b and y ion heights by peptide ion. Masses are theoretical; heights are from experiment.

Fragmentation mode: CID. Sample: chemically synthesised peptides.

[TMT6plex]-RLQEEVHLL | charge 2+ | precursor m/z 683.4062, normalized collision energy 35
  {"mz": 382.245, "int": 6} <y(3)>
  {"mz": 386.271, "int": 2} <b(1)>
  {"mz": 481.313, "int": 4} <y(4)>
  {"mz": 492.787, "int": 18} <b(6)^2+>
  {"mz": 561.317, "int": 66} <b(7)^2+>
  {"mz": 610.356, "int": 4} <y(5)>
  {"mz": 617.859, "int": 100} <b(8)^2+>
  {"mz": 627.414, "int": 32} <b(3)>
  {"mz": 739.398, "int": 2} <y(6)>
  {"mz": 756.457, "int": 9} <b(4)>
  {"mz": 885.499, "int": 24} <b(5)>
  {"mz": 980.541, "int": 2} <y(8)>
  {"mz": 984.568, "int": 40} <b(6)>
  {"mz": 1121.626, "int": 5} <b(7)>

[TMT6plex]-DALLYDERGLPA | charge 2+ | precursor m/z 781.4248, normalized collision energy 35
  {"mz": 513.314, "int": 7} <y(5)>
  {"mz": 529.318, "int": 8} <b(3)>
  {"mz": 603.322, "int": 9} <b(8)^2+>
  {"mz": 609.330, "int": 1} <y(11)^2+>
  {"mz": 631.833, "int": 7} <b(9)^2+>
  {"mz": 642.357, "int": 90} <y(6)>
  {"mz": 688.375, "int": 23} <b(10)^2+>
  {"mz": 736.901, "int": 16} <b(11)^2+>
  {"mz": 757.384, "int": 7} <y(7)>
  {"mz": 805.466, "int": 16} <b(5)>
  {"mz": 920.447, "int": 100} <y(8)>
  {"mz": 1033.531, "int": 8} <y(9)>
  {"mz": 1049.535, "int": 6} <b(7)>
  {"mz": 1375.742, "int": 5} <b(10)>

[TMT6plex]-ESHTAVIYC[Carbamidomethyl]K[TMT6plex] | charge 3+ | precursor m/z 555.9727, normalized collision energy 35
  {"mz": 268.657, "int": 2} <y(2)^2+>
  {"mz": 342.679, "int": 6} <b(4)^2+>
  {"mz": 350.189, "int": 9} <y(3)^2+>
  {"mz": 359.213, "int": 1} <b(1)>
  {"mz": 376.276, "int": 18} <y(1)>
  {"mz": 378.198, "int": 28} <b(5)^2+>
  {"mz": 406.731, "int": 4} <y(4)^2+>
  {"mz": 427.732, "int": 100} <b(6)^2+>
  {"mz": 446.245, "int": 1} <b(2)>
  {"mz": 456.265, "int": 2} <y(5)^2+>
  {"mz": 484.274, "int": 51} <b(7)^2+>
  {"mz": 491.783, "int": 1} <y(6)^2+>
  {"mz": 536.306, "int": 36} <y(2)>
  {"mz": 542.307, "int": 2} <y(7)^2+>
  {"mz": 565.806, "int": 10} <b(8)^2+>
  {"mz": 583.304, "int": 3} <b(3)>
  {"mz": 645.821, "int": 12} <b(9)^2+>
  {"mz": 684.351, "int": 1} <b(4)>
  {"mz": 699.370, "int": 49} <y(3)>
  {"mz": 755.389, "int": 12} <b(5)>
  {"mz": 812.454, "int": 16} <y(4)>
  {"mz": 854.457, "int": 6} <b(6)>
  {"mz": 911.522, "int": 4} <y(5)>
  {"mz": 967.541, "int": 3} <b(7)>
  {"mz": 982.559, "int": 1} <y(6)>

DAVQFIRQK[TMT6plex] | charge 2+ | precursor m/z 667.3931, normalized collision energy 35
  {"mz": 286.140, "int": 2} <b(3)>
  {"mz": 376.276, "int": 18} <y(1)>
  {"mz": 387.263, "int": 1} <y(4)^2+>
  {"mz": 414.198, "int": 3} <b(4)>
  {"mz": 415.730, "int": 1} <b(7)^2+>
  {"mz": 460.798, "int": 3} <y(5)^2+>
  {"mz": 479.759, "int": 1} <b(8)^2+>
  {"mz": 504.334, "int": 12} <y(2)>
  {"mz": 524.827, "int": 5} <y(6)^2+>
  {"mz": 561.267, "int": 4} <b(5)>
  {"mz": 574.361, "int": 7} <y(7)^2+>
  {"mz": 609.880, "int": 100} <y(8)^2+>
  {"mz": 660.435, "int": 9} <y(3)>
  {"mz": 674.351, "int": 2} <b(6)>
  {"mz": 773.519, "int": 3} <y(4)>
  {"mz": 830.452, "int": 6} <b(7)>
  {"mz": 920.588, "int": 6} <y(5)>
  {"mz": 958.510, "int": 6} <b(8)>
  {"mz": 1048.646, "int": 3} <y(6)>

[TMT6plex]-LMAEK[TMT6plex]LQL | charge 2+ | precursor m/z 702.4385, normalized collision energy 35
  {"mz": 343.254, "int": 30} <b(1)>
  {"mz": 430.276, "int": 1} <y(5)^2+>
  {"mz": 474.295, "int": 21} <b(2)>
  {"mz": 516.320, "int": 54} <b(5)^2+>
  {"mz": 545.332, "int": 13} <b(3)>
  {"mz": 572.862, "int": 82} <b(6)^2+>
  {"mz": 636.891, "int": 100} <b(7)^2+>
  {"mz": 674.374, "int": 28} <b(4)>
  {"mz": 730.502, "int": 23} <y(4)>
  {"mz": 859.545, "int": 15} <y(5)>
  {"mz": 930.582, "int": 30} <y(6)>
  {"mz": 1031.632, "int": 4} <b(5)>
  {"mz": 1061.623, "int": 42} <y(7)>
  {"mz": 1144.716, "int": 5} <b(6)>

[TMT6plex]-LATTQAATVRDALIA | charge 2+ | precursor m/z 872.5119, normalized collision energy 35
  {"mz": 343.254, "int": 11} <b(1)>
  {"mz": 414.291, "int": 8} <b(2)>
  {"mz": 500.793, "int": 2} <y(10)^2+>
  {"mz": 515.339, "int": 8} <b(3)>
  {"mz": 615.346, "int": 2} <y(12)^2+>
  {"mz": 616.387, "int": 5} <b(4)>
  {"mz": 621.872, "int": 7} <b(10)^2+>
  {"mz": 658.388, "int": 6} <y(6)>
  {"mz": 665.870, "int": 2} <y(13)^2+>
  {"mz": 679.385, "int": 42} <b(11)^2+>
  {"mz": 701.388, "int": 3} <y(14)^2+>
  {"mz": 714.904, "int": 30} <b(12)^2+>
  {"mz": 744.445, "int": 9} <b(5)>
  {"mz": 757.457, "int": 21} <y(7)>
  {"mz": 771.446, "int": 96} <b(13)^2+>
  {"mz": 815.482, "int": 13} <b(6)>
  {"mz": 827.988, "int": 100} <b(14)^2+>
  {"mz": 858.504, "int": 9} <y(8)>
  {"mz": 886.520, "int": 7} <b(7)>
  {"mz": 929.541, "int": 9} <y(9)>
  {"mz": 987.567, "int": 6} <b(8)>
  {"mz": 1000.579, "int": 8} <y(10)>
  {"mz": 1086.636, "int": 2} <b(9)>
  {"mz": 1128.637, "int": 6} <y(11)>
  {"mz": 1229.685, "int": 8} <y(12)>
  {"mz": 1242.737, "int": 1} <b(10)>
  {"mz": 1330.733, "int": 9} <y(13)>
  {"mz": 1357.764, "int": 1} <b(11)>
  {"mz": 1401.770, "int": 12} <y(14)>
  {"mz": 1541.885, "int": 1} <b(13)>

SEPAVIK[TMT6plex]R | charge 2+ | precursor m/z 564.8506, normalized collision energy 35
  {"mz": 175.119, "int": 1} <y(1)>
  {"mz": 456.813, "int": 100} <y(6)^2+>
  {"mz": 532.377, "int": 2} <y(2)>
  {"mz": 645.461, "int": 2} <y(3)>
  {"mz": 744.529, "int": 1} <y(4)>
  {"mz": 912.619, "int": 2} <y(6)>
  {"mz": 954.582, "int": 2} <b(7)>

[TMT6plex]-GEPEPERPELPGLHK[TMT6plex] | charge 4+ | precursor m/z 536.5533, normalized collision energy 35
  {"mz": 313.713, "int": 4} <y(3)^2+>
  {"mz": 342.224, "int": 1} <y(4)^2+>
  {"mz": 376.276, "int": 46} <y(1)>
  {"mz": 390.750, "int": 17} <y(5)^2+>
  {"mz": 416.234, "int": 25} <b(2)>
  {"mz": 425.929, "int": 8} <y(9)^3+>
  {"mz": 447.292, "int": 7} <y(6)^2+>
  {"mz": 501.294, "int": 100} <y(11)^3+>
  {"mz": 512.767, "int": 6} <b(7)^2+>
  {"mz": 513.335, "int": 39} <y(2)>
  {"mz": 560.340, "int": 7} <y(8)^2+>
  {"mz": 561.293, "int": 2} <b(8)^2+>
  {"mz": 576.660, "int": 47} <y(13)^3+>
  {"mz": 589.979, "int": 9} <b(14)^3+>
  {"mz": 626.419, "int": 29} <y(3)>
  {"mz": 638.390, "int": 1} <y(9)^2+>
  {"mz": 642.330, "int": 36} <b(4)>
  {"mz": 682.356, "int": 30} <b(10)^2+>
  {"mz": 683.440, "int": 12} <y(4)>
  {"mz": 730.883, "int": 1} <b(11)^2+>
  {"mz": 739.382, "int": 1} <b(5)>
  {"mz": 751.438, "int": 15} <y(11)^2+>
  {"mz": 759.393, "int": 69} <b(12)^2+>
  {"mz": 780.493, "int": 2} <y(5)>
  {"mz": 815.959, "int": 89} <y(12)^2+>
  {"mz": 864.486, "int": 1} <y(13)^2+>
  {"mz": 868.425, "int": 3} <b(6)>

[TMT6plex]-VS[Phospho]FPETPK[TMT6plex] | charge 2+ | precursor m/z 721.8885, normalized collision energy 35
  {"mz": 329.239, "int": 20} <b(1)>
  {"mz": 376.276, "int": 13} <y(1)>
  {"mz": 473.328, "int": 47} <y(2)>
  {"mz": 474.274, "int": 9} <y(6)^2+>
  {"mz": 496.237, "int": 9} <b(2)>
  {"mz": 557.773, "int": 2} <y(7)^2+>
  {"mz": 574.376, "int": 27} <y(3)>
  {"mz": 643.305, "int": 20} <b(3)>
  {"mz": 703.419, "int": 14} <y(4)>
  {"mz": 800.472, "int": 100} <y(5)>
  {"mz": 869.401, "int": 13} <b(5)>
  {"mz": 947.540, "int": 54} <y(6)>
  {"mz": 970.448, "int": 4} <b(6)>
  {"mz": 1067.501, "int": 2} <b(7)>
  {"mz": 1114.538, "int": 5} <y(7)>